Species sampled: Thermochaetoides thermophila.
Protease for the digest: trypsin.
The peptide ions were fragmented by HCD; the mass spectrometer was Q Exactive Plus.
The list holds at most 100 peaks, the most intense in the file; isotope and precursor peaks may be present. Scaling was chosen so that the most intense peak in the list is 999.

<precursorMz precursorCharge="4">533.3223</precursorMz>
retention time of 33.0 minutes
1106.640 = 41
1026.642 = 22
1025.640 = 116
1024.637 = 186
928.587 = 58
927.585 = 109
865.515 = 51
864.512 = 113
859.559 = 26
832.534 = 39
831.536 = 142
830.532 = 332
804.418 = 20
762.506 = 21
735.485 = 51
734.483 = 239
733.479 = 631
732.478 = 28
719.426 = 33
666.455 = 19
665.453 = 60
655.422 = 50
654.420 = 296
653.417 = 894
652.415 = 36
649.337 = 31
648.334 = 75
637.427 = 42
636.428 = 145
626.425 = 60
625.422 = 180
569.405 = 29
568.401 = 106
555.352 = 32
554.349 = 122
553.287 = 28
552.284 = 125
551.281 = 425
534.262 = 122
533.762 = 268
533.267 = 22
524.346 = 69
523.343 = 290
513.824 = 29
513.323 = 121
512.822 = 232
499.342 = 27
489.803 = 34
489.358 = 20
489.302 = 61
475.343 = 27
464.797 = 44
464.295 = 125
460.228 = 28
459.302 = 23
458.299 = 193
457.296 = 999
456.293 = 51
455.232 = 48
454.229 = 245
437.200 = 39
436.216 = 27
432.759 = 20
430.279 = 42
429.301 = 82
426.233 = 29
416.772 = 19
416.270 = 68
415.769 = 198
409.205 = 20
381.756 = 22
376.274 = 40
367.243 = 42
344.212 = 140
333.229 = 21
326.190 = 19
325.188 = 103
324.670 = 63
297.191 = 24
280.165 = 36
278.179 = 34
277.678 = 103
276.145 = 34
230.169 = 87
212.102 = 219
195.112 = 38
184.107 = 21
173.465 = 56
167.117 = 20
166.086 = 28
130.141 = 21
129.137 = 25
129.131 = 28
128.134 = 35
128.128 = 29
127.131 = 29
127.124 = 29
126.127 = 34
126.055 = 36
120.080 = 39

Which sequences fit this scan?
(+229.16)-NLPVPNLEPPPPLK(+229.16)F (prob. 0.99)

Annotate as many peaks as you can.
| m/z | ion |
|---|---|
| 166.086 | y1 |
| 523.343 | y2 |
| 636.428 | y3 |
| 733.479 | y4 |
| 367.243 | y4 2+ |
| 830.532 | y5 |
| 415.769 | y5 2+ |
| 927.585 | y6 |
| 464.295 | y6 2+ |
| 1024.637 | y7 |
| 512.822 | y7 2+ |
| 344.212 | b1 |
| 457.296 | b2 |
| 554.349 | b3 |
| 653.417 | b4 |
| 864.512 | b6 |
| 1106.640 | b8 |
| 429.301 | a2 |
| 625.422 | a4 |
| 167.117 | int(PP-CO) |
| 184.107 | int(PN-CO) |
| 195.112 | int(PP) |
| 212.102 | int(PN) |
| 325.188 | int(PNL) |
| 454.229 | int(PNLE) |
| 551.281 | int(PNLEP) |
| 568.401 | int(PLK(+229.16)) |
| 648.334 | int(PNLEPP) |
| 665.453 | int(PPLK(+229.16)) |
| 762.506 | int(PPPLK(+229.16)) |
| 859.559 | int(PPPPLK(+229.16)) |
| 120.080 | F immonium |
| 230.169 | intact tag |
| 126.127 | reporter ion |
| 127.124 | reporter ion |
| 127.131 | reporter ion |
| 128.128 | reporter ion |
| 128.134 | reporter ion |
| 129.131 | reporter ion |
| 129.137 | reporter ion |
| 130.141 | reporter ion |
| 326.190 | int(PNL) isotope |
| 416.270 | y5 2+ isotope |
| 416.772 | y5 2+ 2nd isotope |
| 455.232 | int(PNLE) isotope |
| 458.299 | b2 isotope |
| 459.302 | b2 2nd isotope |
| 464.797 | y6 2+ isotope |
| 513.323 | y7 2+ isotope |
| 513.824 | y7 2+ 2nd isotope |
| 524.346 | y2 isotope |
| 552.284 | int(PNLEP) isotope |
| 553.287 | int(PNLEP) 2nd isotope |
| 555.352 | b3 isotope |
| 569.405 | int(PLK(+229.16)) isotope |
| 626.425 | a4 isotope |
| 637.427 | y3 isotope |
| 649.337 | int(PNLEPP) isotope |
| 654.420 | b4 isotope |
| 655.422 | b4 2nd isotope |
| 666.455 | int(PPLK(+229.16)) isotope |
| 734.483 | y4 isotope |
| 735.485 | y4 2nd isotope |
| 831.536 | y5 isotope |
| 832.534 | y5 2nd isotope |
| 865.515 | b6 isotope |
| 928.587 | y6 isotope |
| 1025.640 | y7 isotope |
| 1026.642 | y7 2nd isotope |